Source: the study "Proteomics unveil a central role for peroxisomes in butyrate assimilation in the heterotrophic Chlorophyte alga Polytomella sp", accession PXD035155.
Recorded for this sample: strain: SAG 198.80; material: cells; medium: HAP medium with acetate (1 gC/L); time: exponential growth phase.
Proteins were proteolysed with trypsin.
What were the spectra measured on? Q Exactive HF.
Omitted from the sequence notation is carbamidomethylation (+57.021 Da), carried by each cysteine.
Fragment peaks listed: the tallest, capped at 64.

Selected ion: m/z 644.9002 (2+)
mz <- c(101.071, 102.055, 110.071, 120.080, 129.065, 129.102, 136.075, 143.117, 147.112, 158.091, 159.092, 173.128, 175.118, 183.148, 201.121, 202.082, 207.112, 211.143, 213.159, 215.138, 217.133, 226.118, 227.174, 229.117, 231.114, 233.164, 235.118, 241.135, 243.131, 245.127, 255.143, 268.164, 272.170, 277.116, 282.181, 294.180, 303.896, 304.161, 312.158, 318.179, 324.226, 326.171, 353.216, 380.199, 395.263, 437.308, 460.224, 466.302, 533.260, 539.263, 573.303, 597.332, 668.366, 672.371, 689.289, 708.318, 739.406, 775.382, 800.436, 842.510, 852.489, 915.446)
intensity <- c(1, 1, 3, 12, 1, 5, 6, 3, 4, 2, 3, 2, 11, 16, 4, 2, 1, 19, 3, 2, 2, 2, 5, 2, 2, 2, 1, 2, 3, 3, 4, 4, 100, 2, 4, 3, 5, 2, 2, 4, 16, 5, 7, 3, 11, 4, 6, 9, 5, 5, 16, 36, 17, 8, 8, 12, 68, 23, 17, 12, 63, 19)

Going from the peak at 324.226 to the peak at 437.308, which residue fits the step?
The residue matching the gap of 113.082 is leucine or isoleucine (L/I), residue mass 113.084.

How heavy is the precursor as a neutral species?
Using (m/z − 1.00728) × 2, the mass is 1287.786 Da.

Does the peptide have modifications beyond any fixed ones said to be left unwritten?
No modifications to list.

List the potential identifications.
ILPLIAAPLDPR
How sure: 0.99

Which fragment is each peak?
158.091 [y1-NH3]; 175.118 [y1]; 183.148 [int. LP-CO]; 201.121 [int. LD-CO]; 211.143 [int. LP]; 227.174 [b2]; 229.117 [int. LD]; 255.143 [y2-NH3]; 272.170 [y2]; 282.181 [int. APL]; 324.226 [b3]; 326.171 [y6-NH3++]; 353.216 [int. IAAP]; 395.263 [int. PLIA]; 437.308 [b4]; 466.302 [int. PLIAA]; 597.332 [y5]; 668.366 [y6]; 739.406 [y7]; 852.489 [y8]

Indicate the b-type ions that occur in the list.
b2, b3 and b4.

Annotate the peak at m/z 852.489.
For m/z 852.489, the assignment is y8: the last 8 residues (IAAPLDPR), charge 1+.